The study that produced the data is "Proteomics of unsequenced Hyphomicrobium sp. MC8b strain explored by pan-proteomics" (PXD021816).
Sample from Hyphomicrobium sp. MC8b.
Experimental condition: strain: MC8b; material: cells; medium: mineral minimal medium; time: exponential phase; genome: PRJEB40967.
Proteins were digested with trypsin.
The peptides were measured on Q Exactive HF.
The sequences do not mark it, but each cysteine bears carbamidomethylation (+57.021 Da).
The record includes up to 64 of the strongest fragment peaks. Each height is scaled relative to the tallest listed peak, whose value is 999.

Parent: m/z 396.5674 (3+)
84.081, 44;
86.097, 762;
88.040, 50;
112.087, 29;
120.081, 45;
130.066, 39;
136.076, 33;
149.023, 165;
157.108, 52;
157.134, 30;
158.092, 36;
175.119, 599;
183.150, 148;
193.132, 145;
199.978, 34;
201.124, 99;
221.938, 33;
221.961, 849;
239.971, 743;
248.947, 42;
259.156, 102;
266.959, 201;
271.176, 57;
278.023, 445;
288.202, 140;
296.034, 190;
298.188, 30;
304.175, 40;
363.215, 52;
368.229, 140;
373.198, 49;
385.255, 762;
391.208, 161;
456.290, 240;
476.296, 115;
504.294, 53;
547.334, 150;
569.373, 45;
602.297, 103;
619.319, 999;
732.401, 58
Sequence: RFSIDLAPLR
Probability correct: 0.90
Next best: nothing close
Mods: none | Chemical formula: C54H90N16O14 | Error: -1.6 ppm | Matched intensity: 60% | Backbone bonds with an ion: 8 of 9 | Measured neutral mass: 1186.680 Da | Residues the ladder does not order: R1-F2
Fragment matches: 619.32 (b(5)), 86.10 (imm. L/I), 385.26 (y(3)), 175.12 (y(1)), 456.29 (y(4)), 391.21 (b(3)), 193.13 (y(3)²⁺), 368.23 (y(3)-NH3), 288.20 (y(2)), 476.30 (a(4)), 602.30 (b(5)-NH3), 201.12 (int(SI)), 732.40 (b(6)), 271.18 (y(2)-NH3), 504.29 (b(4)), 363.22 (a(3)), 157.11 (y(1)-H2O), 88.04 (imm. D), 373.20 (b(3)-H2O), 120.08 (imm. F), 569.37 (y(5)), 304.18 (b(2)), 158.09 (y(1)-NH3), 112.09 (imm. R-NH3)